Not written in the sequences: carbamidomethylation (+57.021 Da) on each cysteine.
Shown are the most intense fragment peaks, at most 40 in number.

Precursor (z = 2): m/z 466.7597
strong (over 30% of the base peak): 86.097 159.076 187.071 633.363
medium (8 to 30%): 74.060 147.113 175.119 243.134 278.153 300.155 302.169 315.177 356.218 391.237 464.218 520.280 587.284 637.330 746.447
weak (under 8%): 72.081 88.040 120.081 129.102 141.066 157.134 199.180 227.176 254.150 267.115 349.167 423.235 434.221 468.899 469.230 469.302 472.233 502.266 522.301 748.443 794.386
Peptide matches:
* DAILELMK, very strong, 99%
Modified residues: none | Molecular formula: C41H73N9O13S | Intensity explained: 74% | Bonds covered: 6 of 7 | From protein: Elongation factor Tu (tuf, P74227) | Position in protein: 187-194 | Stretches of unproven order: D1-A2
Peak annotations:
- 147.113: y1 +K
- 278.153: y2 +M
- 391.237: y3 +L
- 520.280: y4 +E
- 633.363: y5 +L
- 746.447: y6 +I
- 187.071: b2 +DA
- 300.155: b3 +I
- 129.102: y1-18
- 502.266: y4-18
- 88.040: a1
- 159.076: a2
- 199.180: int(IL-28)
- 227.176: int(IL)
- 243.134: int(LE)
- 356.218: int(ILE)
- 469.302: int(ILEL)
- 86.097: imm(L/I)

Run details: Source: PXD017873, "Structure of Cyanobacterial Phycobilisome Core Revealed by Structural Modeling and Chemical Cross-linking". The sample was prepared from Synechocystis sp. PCC 6803 substr. GT-S. Digested with trypsin. Acquired on Q Exactive HF.